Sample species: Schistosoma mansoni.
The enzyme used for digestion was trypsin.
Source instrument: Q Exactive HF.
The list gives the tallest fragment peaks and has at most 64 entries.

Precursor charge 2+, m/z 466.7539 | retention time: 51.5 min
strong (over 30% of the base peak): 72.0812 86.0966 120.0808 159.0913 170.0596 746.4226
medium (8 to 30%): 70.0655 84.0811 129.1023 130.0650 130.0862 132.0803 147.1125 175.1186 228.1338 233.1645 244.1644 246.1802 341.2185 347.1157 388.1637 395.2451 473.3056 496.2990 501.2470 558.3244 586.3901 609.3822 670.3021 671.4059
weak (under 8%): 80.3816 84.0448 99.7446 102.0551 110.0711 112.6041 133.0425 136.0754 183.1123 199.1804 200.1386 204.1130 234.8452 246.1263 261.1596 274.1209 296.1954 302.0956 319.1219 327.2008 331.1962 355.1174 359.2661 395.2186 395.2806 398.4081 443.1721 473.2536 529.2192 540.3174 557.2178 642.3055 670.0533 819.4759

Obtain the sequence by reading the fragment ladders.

Precursor record: m/z 466.7539 | charge 2+ | neutral mass 931.493 Da.

y ladder from the C-terminus, baseline water + proton = 19.018:
y1 147.1125: +128.0947 = K
y2 246.1802: +99.0677 = V
y3 359.2661: +113.0859 = L/I
y4 473.3056: +114.0395 = N
y5 586.3901: +113.0845 = L/I
y6 746.4226: +160.0325 = C(+57.02)
Subtract the last y ion from the whole peptide (MH+): 186.08 = W

The peptide that matches is WC(+57.02)INIVK, with a calculated mass of 931.495 Da. Note that the steps do not separate L from I.

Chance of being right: 99%
What each peak is: L/I immonium (86.0966), W immonium (159.0913), y6 (746.4226), V immonium (72.0812), y1-H2O (129.1023), int(C(+57.02)IN) (388.1637), y1 (147.1125), int(IN) (228.1338), K-NH3 immonium (84.0811), y1-NH3 (130.0862), y4 (473.3056), y5 (586.3901), y2 (246.1802), int(C(+57.02)INI) (501.2470), int(INI) (341.2185), b2 (347.1157), b5-NH3 (670.3021), b4-NH3 (557.2178), int(C(+57.02)I) (274.1209), C(cam) immonium (133.0425), int(C(+57.02)I-CO) (246.1263), int(IN-CO) (200.1386), int(NIV) (327.2008), y3 (359.2661), a2 (319.1219)